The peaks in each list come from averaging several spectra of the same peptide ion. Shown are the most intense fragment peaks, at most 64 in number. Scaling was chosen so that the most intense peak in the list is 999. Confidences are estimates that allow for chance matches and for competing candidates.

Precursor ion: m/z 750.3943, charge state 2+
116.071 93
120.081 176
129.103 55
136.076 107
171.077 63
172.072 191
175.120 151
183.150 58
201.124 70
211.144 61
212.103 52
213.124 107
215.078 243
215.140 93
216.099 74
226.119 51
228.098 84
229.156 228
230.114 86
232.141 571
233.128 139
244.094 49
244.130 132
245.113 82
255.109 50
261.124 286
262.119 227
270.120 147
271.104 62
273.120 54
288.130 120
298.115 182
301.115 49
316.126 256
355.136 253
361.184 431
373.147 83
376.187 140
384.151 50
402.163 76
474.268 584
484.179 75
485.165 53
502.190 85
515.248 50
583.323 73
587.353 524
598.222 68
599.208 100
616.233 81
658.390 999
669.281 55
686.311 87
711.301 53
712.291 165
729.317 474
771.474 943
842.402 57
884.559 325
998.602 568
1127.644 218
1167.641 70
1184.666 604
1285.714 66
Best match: (carb)-GNTGENLLALLEGR (almost certain)
PTMs: carbamylation on the N-terminus | Chemical formula: C62H106N20O23 | Calculated mass: 1498.7740 Da | Explained intensity: 74% | Bonds covered: 12 of 13 | From protein: Small ribosomal subunit protein uS4 (rpsD, P0A7V8) | Residues: 84-97
Labelled peaks: y1+ 175.120, b2+ 215.078, internal NT 216.099, y2+ 232.141, internal EN 244.094, internal NTG-H2O 255.109, internal NTG 273.120, a3+ 288.130, b3-H2O+ 298.115, internal GEN 301.115, b3+ 316.126, b4-H2O+ 355.136, y3+ 361.184, b4+ 373.147, internal NTGE 402.163, y4+ 474.268, b5-H2O+ 484.179, b5-NH3+ 485.165, b5+ 502.190, y5+ 587.353, b6-H2O+ 598.222, b6-NH3+ 599.208, b6+ 616.233, y6+ 658.390, b7-H2O+ 711.301, b7-NH3+ 712.291, b7+ 729.317, y7+ 771.474, b8+ 842.402, y8+ 884.559, y9+ 998.602, y10+ 1127.644, y11-NH3+ 1167.641, y11+ 1184.666, y12+ 1285.714

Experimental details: The material is from Escherichia coli. Fragmentation technique: HCD.